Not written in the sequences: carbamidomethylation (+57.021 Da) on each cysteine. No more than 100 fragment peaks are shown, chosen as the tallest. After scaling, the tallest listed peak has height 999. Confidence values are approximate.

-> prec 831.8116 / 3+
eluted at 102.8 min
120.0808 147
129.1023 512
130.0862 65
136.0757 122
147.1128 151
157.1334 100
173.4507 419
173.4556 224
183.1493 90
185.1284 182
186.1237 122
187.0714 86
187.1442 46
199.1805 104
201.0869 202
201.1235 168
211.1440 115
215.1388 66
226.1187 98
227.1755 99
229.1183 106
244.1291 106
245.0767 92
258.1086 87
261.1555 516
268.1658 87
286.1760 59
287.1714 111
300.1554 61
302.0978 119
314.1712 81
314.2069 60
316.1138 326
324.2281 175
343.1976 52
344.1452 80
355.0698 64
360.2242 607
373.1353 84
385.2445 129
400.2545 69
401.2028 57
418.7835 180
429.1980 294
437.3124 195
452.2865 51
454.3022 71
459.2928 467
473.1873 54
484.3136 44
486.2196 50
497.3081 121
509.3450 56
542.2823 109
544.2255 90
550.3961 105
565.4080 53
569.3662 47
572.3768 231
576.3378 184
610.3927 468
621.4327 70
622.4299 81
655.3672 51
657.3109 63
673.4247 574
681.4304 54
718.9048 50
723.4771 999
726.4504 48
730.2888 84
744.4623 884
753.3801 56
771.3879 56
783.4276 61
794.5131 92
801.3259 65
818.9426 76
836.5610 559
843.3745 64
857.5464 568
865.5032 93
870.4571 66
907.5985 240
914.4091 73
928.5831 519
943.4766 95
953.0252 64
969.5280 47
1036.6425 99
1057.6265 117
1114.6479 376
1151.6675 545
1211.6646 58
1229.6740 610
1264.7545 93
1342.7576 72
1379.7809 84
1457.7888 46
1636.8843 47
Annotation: y1 +K (147.1128), y2 +N (261.1555), y3 +V (360.2242), y4 +V (459.2928), y5 +L (572.3768), y6 +T (673.4247), y7 +A (744.4623), y8 +L (857.5464), y9 +A (928.5831), y10 +E (1057.6265), y11 +G (1114.6479), y12 +D (1229.6740), y13 +I (1342.7576), y14 +D (1457.7888), b3 +TGK (287.1714), b5 +PL (497.3081), b6 +L (610.3927), b7 +I (723.4771), b8 +I (836.5610), b8++ (418.7835), b9 +A (907.5985), b9++ (454.3022), b10 +E (1036.6425), b11 +D (1151.6675), b11++ (576.3378), b12 +I (1264.7545), b13 +D (1379.7809), b14++ +G (718.9048), b15++ +E (783.4276), b16 +A (1636.8843), b16++ (818.9426), y1-H2O (129.1023), y1-NH3 (130.0862), y2-NH3 (244.1291), y3-NH3 (343.1976), y7-H2O (726.4504), y12-H2O (1211.6646), IA-CO internal (157.1334), PL-CO internal (183.1493), IA internal (185.1284), GK internal (186.1237), GE internal (187.0714), TL-CO internal (187.1442), LL-CO internal (199.1805), AE internal (201.0869), DI-CO internal (201.1235), PL internal (211.1440), TL internal (215.1388), LL internal (227.1755), DI internal (229.1183), ED internal (245.0767), GEA internal (258.1086), LAT-H2O internal (268.1658), LAT internal (286.1760), DGE internal (302.0978), IAE internal (314.1712), TLV internal (314.2069), AED internal (316.1138), PLL internal (324.2281), DID internal (344.1452), DGEA internal (373.1353), ATLV internal (385.2445), IAED internal (429.1980), PLLI internal (437.3124), EDID internal (473.1873), PLLII internal (550.3961), PLLIIA internal (621.4327)
Suggested sequence: TGKPLLIIAEDIDGEALATLVVNK 99%
Modified residues: none
Theoretical neutral mass: 2492.4102 Da
Precursor error: +1.1 ppm
Matched intensity: 83%
Cleavages seen: 20 of 23
Order not shown by the fragments: T1-K3, P4-L5

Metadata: The study covers Sulfurospirillum multivorans and Sulfurospirillum cavolei NBRC 109482. Recorded for this sample: material: cells; extract: crude extract, short SDS gel cleanup. enzyme=trypsin. For these measurements the instrument was Orbitrap Fusion and fragmentation was done by HCD.